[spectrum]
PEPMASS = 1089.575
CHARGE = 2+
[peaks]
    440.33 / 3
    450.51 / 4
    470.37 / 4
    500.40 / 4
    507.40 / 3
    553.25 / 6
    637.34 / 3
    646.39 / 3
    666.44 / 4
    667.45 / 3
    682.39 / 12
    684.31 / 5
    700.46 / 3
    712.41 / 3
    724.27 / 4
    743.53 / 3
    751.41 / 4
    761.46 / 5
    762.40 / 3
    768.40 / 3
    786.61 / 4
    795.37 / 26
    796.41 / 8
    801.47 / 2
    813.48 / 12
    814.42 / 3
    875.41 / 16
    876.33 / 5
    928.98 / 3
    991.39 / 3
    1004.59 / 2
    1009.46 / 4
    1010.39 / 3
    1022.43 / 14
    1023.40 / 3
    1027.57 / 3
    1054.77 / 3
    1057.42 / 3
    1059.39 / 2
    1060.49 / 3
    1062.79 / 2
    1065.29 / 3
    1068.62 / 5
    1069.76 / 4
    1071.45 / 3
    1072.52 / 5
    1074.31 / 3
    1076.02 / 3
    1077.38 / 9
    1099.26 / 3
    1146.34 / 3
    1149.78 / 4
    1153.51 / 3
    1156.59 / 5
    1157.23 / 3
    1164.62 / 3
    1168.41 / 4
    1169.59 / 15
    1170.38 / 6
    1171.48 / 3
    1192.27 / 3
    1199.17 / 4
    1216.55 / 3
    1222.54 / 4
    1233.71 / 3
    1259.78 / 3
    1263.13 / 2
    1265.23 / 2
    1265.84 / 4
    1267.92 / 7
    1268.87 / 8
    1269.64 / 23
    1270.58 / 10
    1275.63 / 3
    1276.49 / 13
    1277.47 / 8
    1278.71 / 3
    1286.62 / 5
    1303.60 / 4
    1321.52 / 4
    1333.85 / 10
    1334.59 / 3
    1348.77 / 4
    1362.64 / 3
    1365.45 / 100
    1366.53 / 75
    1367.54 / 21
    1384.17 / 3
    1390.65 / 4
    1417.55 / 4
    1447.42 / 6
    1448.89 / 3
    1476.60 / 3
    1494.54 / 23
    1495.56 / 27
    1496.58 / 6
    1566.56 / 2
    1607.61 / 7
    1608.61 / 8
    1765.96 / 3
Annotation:
646.39  y6
761.46  y7 +N(+0.98)
875.41  y8 +N
1022.43  y9 +F
1169.59  y10 +F
1268.87  y11 +V
1365.45  y12 +P
1494.54  y13 +E
500.40  b5
684.31  b7 +AL
813.48  b8 +E
1009.46  b10 +PV
1156.59  b11 +F
1303.60  b12 +F
1417.55  b13 +N
1476.60  y13-H2O
553.25  b6-H2O
666.44  b7-H2O
795.37  b8-H2O
762.40  y7 M+1
796.41  b8-H2O M+1
814.42  b8 M+1
876.33  y8 M+1
1010.39  b10 M+1
1023.40  y9 M+1
1366.53  y12 M+1
ID: LTVADALEPVFFNN(+0.98)GETIVK (confidence 95%)
Molecular formula: C100H156N22O32
Share of listed intensity explained: 50%
Bond coverage: 9 of 19
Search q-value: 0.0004
Observed mass: 2177.135 Da

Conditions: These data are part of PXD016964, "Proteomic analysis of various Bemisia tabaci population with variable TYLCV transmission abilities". In terms of species, the sample is from Bemisia tabaci. Proteins were proteolysed with trypsin. Acquired on LTQ Orbitrap Velos. Expect fragment mass errors of up to 0.5 m/z.